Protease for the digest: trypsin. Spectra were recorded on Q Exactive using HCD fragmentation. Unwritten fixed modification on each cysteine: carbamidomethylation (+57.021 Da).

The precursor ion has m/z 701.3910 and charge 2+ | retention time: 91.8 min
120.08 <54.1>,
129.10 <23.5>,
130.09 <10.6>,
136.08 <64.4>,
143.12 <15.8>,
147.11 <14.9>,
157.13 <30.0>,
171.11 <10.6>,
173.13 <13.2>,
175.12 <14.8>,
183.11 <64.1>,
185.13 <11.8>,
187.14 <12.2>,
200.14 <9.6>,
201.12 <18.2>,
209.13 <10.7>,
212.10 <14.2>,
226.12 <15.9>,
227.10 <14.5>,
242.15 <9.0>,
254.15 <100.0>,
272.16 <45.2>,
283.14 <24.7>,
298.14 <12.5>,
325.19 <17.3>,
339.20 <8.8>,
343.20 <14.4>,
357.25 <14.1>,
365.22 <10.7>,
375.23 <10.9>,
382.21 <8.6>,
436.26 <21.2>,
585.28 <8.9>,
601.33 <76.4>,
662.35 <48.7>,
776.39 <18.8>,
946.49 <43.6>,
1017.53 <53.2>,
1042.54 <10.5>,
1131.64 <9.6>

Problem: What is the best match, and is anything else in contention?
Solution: LSAIAGINPEAFAK, 0.99

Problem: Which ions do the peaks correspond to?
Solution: 254.15 = b(3)-H2O | 601.33 = y(12)^2+ | 183.11 = b(2)-H2O | 120.08 = imm. F | 1017.53 = y(10) | 662.35 = y(6) | 272.16 = b(3) | 946.49 = y(9) | 157.13 = internal AI-CO | 129.10 = y(1)-H2O | 436.26 = y(4) | 776.39 = y(7) | 201.12 = b(2) | 325.19 = internal INP | 143.12 = internal GI-CO | 147.11 = y(1) | 227.10 = internal PE | 343.20 = internal SAIA | 212.10 = internal NP | 173.13 = a(2) | 298.14 = internal PEA | 185.13 = internal AI | 365.22 = y(3) | 171.11 = internal GI | 130.09 = y(1)-NH3 | 200.14 = y(2)-H2O | 242.15 = internal IAG | 382.21 = internal GINP